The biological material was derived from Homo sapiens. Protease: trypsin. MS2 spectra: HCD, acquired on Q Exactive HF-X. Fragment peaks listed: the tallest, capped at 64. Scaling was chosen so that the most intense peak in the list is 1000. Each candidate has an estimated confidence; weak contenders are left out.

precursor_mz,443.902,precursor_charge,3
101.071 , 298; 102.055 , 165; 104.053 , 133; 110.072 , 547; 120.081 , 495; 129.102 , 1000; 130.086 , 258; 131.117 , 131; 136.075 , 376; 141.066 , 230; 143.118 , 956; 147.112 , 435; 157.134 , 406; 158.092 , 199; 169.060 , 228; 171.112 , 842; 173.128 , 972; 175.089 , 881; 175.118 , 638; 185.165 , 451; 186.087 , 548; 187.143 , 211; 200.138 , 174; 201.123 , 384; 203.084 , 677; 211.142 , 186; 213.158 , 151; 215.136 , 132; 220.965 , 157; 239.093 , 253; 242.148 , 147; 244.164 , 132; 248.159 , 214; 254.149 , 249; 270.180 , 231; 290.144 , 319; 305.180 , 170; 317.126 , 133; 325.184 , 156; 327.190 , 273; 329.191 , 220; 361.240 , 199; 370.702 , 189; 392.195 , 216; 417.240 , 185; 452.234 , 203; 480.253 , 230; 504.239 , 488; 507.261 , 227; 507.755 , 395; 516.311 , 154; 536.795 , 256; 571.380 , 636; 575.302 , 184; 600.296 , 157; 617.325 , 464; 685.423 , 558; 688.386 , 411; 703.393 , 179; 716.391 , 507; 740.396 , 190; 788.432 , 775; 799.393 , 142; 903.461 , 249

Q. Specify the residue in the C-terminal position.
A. Arginine (R)

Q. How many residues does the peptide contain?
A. Residue count: 11.

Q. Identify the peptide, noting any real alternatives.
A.
* ANIQYSHVLER | 99%

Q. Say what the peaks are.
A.
175.12: y1
186.09: b2
110.07: H immonium
507.76: y8-NH3(2+)
136.08: Y immonium
101.07: Q immonium
327.19: y5(2+)
903.46: y7
169.06: b2-NH3
507.26: y8-H2O(2+)
452.23: y7(2+)
158.09: a2
740.40: y6
370.70: y6(2+)
417.24: y3
102.06: E immonium
516.31: y4

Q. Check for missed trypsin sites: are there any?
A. No.

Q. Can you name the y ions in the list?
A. y1, y3, y4, y5, y6 and y7.